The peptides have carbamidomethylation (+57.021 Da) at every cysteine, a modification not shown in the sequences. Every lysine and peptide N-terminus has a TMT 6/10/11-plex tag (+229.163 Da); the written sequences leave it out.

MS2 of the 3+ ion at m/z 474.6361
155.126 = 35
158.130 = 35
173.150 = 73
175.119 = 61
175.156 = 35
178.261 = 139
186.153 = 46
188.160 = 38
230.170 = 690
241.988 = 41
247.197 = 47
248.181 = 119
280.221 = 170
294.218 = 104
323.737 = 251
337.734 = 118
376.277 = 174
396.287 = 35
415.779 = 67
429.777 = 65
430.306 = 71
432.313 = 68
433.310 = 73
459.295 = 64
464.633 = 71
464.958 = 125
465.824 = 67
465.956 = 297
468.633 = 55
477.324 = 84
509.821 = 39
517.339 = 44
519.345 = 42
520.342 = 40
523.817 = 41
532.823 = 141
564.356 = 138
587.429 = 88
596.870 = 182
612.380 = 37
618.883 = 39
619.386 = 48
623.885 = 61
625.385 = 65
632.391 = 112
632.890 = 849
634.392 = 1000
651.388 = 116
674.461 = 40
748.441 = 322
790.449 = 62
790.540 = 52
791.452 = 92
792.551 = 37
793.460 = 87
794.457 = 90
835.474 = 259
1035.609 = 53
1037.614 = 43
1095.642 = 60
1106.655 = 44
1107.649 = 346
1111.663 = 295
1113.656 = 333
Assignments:
- y1, 376.277
- y2, 477.324
- y3, 564.356
- y4, 651.388
- y5, 748.441
- y6, 835.474
- b1, 587.429
- b1²⁺, 294.218
- b2, 674.461
- b2²⁺, 337.734
- b4²⁺, 429.777
- b6²⁺, 523.817
- p-H2O³⁺, 468.633
- intact tag, 230.170
Best candidate: KSPSSTK (99%)
Mods: only the fixed ones | Precursor mass error: +0.5 ppm | Backbone bonds with an ion: 6 of 6 | Observed mass: 1420.886 Da | Stretches of unproven order: none

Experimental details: The origin of the sample is Cricetulus griseus. Sample details: tmt channels: CHO-K1-IgG cells, CHL-YN-IgG cells, lung tissue (triplicates); fraction: 24. Enzyme used for proteolysis: trypsin. The measurements used Orbitrap Fusion Lumos as the mass spectrometer and HCD for fragmentation.